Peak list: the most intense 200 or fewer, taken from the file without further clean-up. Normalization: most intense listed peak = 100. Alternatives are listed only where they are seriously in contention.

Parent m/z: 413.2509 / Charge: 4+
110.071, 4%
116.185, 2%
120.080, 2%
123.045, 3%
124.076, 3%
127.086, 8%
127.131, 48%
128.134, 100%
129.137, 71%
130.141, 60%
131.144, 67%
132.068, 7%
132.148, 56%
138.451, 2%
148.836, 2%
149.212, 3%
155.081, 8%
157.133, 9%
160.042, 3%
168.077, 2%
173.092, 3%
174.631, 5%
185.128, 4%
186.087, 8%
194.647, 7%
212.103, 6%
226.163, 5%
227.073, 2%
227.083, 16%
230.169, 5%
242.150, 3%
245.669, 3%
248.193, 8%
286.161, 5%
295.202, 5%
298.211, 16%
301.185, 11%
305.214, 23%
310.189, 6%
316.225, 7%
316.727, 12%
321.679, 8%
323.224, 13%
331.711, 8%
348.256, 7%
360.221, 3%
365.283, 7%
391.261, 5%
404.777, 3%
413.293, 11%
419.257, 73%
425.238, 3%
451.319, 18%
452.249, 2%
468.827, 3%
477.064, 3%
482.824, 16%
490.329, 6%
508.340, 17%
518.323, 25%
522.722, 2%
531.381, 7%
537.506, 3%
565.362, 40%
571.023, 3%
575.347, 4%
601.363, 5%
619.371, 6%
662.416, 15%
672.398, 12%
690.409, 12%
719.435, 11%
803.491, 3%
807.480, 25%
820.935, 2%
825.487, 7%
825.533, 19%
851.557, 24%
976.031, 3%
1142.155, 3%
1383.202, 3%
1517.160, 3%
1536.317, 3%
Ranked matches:
  [+304.2071]-NVTAIQGPGGK[+304.2071] [99%]
Modifications: a TMTpro tag on the N-terminus and a TMTpro tag on K11 | Molecular formula: C60[13C]14H126N16[15N]4O21 | Monoisotopic mass: 1648.9757 Da | Bonds covered: 10 of 10 | Protein match: Isocitrate dehydrogenase [NAD] subunit alpha, mitochondrial (Idh3a, Q99NA5) | Residues: 67-77 | Protein's organism: Rattus norvegicus | Residues whose order the peaks leave open: none
Peak labels:
127.086 internal GP-CO
127.131 tag reporter
128.134 tag reporter
129.137 tag reporter
130.141 tag reporter
131.144 tag reporter
132.148 tag reporter
155.081 internal GP
157.133 internal AI-CO
173.092 internal TA
185.128 internal AI
186.087 internal QG
212.103 internal GPG
226.163 y1(2+)
242.150 internal IQ
305.214 whole tag
331.711 y4(2+)
360.221 y5(2+)
391.261 a1
419.257 b1
451.319 y1
490.329 a2
508.340 y2
518.323 b2
565.362 y3
601.363 b3-H2O
619.371 b3
662.416 y4
672.398 b4-H2O
690.409 b4
719.435 y5
803.491 b5

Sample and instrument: The sample derives from Rattus norvegicus. The sample: material: primary neurons. Proteolytic enzyme: trypsin. Instrument of acquisition: Orbitrap Exploris 480. Fragments with a clear isotope pattern were recalculated as singly charged ions.